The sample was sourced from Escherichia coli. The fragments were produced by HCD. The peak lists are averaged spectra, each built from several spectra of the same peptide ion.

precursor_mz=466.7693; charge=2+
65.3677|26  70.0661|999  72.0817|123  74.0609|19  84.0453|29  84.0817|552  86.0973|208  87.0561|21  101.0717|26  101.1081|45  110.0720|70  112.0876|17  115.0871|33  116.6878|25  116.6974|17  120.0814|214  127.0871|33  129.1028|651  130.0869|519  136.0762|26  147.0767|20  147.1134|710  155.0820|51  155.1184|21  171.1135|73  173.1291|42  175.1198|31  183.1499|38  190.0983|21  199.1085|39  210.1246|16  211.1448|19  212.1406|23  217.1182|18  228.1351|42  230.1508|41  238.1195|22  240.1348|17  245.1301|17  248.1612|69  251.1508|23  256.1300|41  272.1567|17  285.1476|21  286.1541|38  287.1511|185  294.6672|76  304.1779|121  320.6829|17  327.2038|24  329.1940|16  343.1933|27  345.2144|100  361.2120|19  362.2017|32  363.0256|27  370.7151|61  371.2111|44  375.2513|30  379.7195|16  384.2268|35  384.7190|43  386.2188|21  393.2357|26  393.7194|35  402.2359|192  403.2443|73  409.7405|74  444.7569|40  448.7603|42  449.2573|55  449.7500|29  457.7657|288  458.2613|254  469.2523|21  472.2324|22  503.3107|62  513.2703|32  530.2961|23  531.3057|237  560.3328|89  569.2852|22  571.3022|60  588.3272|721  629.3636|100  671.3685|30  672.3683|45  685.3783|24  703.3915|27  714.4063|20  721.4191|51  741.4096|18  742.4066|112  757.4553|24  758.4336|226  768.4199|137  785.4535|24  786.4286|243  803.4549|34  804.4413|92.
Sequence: FRVQGPTK
Posterior probability: 99%
Molecular formula: C42H69N13O11
Monoisotopic mass: 931.5240 Da
Share of listed intensity explained: 81%
Bonds covered: 7 of 7
Protein's organism: Escherichia coli
Interpreted peaks:
  70.0661 immonium P
  72.0817 immonium V
  74.0609 immonium T
  84.0453 immonium Q-NH3
  84.0817 immonium K-NH3
  101.0717 immonium Q
  101.1081 immonium K
  112.0876 immonium R-NH3
  120.0814 immonium F
  127.0871 internal GP-CO
  129.1028 y1-H2O
  130.0869 y1-NH3
  147.1134 y1
  155.0820 internal GP
  171.1135 internal PT-CO
  199.1085 internal PT
  228.1351 internal VQ
  230.1508 y2-H2O
  238.1195 internal GPT-H2O
  248.1612 y2
  256.1300 internal GPT
  286.1541 b5-NH3++
  287.1511 b2-NH3
  294.6672 b5++
  304.1779 b2
  327.2038 y3-H2O
  343.1933 b6++
  345.2144 y3
  375.2513 a3
  384.2268 y4-H2O
  386.2188 b3-NH3
  393.2357 y7++
  393.7194 b7++
  402.2359 y4
  403.2443 b3
  457.7657 precursor-H2O++
  458.2613 precursor-NH3++
  503.3107 a4
  513.2703 y5-NH3
  530.2961 y5
  531.3057 b4
  560.3328 a5
  571.3022 b5-NH3
  588.3272 b5
  629.3636 y6
  685.3783 b6
  758.4336 a7
  768.4199 b7-H2O
  786.4286 b7